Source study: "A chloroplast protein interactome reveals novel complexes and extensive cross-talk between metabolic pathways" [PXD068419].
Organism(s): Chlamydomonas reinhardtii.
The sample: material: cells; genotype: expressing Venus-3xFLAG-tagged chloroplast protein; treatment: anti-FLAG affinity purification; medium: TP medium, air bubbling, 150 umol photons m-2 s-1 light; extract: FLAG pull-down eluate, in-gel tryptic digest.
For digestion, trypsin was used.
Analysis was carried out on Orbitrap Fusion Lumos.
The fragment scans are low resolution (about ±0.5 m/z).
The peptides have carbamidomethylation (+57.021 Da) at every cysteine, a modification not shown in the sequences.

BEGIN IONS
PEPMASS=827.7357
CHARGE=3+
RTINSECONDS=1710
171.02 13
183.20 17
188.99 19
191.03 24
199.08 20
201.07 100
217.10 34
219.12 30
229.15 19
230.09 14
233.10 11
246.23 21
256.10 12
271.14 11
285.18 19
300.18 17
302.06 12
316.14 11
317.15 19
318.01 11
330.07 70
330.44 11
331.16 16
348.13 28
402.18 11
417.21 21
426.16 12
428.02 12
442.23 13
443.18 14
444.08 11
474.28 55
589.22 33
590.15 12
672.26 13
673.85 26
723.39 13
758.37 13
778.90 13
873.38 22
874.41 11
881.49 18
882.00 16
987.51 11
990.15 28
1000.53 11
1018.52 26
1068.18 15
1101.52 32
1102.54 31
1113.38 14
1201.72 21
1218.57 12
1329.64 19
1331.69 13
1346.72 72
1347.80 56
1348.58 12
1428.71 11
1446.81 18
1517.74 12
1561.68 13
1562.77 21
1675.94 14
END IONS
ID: MSEVGSESTQVPYRVIEDGGNVK
Certainty: fairly confident
Modified residues: none
Calculated mass: 2480.1853 Da
Intensity explained: 45%
Marked peaks: [(201.07, "b_2-H2O"), (1346.72, "y_12"), (330.07, "b_3-H2O"), (1347.80, "y_12 iso1"), (474.28, "y_5"), (589.22, "y_6"), (219.12, "b_2"), (348.13, "b_3"), (673.85, "y_12++"), (191.03, "a_2"), (417.21, "y_4"), (246.23, "y_2"), (229.15, "y_2-NH3"), (881.49, "y_16++"), (723.39, "y_13++"), (590.15, "y_6 iso1"), (1428.71, "y_13-NH3")]